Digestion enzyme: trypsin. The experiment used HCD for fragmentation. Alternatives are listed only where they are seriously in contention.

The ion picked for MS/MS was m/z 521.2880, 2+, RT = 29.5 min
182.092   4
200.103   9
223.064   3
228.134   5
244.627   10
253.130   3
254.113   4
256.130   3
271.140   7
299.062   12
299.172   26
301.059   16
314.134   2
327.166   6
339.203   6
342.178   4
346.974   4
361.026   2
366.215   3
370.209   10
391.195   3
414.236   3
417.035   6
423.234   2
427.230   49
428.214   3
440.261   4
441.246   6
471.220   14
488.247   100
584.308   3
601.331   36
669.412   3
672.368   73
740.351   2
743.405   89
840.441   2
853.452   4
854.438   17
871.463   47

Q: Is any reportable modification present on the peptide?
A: Negative.

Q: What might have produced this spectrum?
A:
1. AVQAALPSER (0.99)

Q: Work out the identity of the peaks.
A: y3 (391.195), y4 (488.247), y5 (601.331), y6 (672.368), y7 (743.405), y8 (871.463), b3 (299.172), b4 (370.209), b5 (441.246), y4-NH3 (471.220), y5-NH3 (584.308), y8-H2O (853.452), y8-NH3 (854.438), y8-H2O++ (427.230), b5-H2O (423.234), internal QA (200.103), internal VQ (228.134), internal QAA (271.140), internal PSE (314.134)

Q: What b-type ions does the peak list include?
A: b3, b4 and b5.

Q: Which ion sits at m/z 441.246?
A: m/z 441.246, ion b5, the first 5 residues (AVQAA), charge 1+.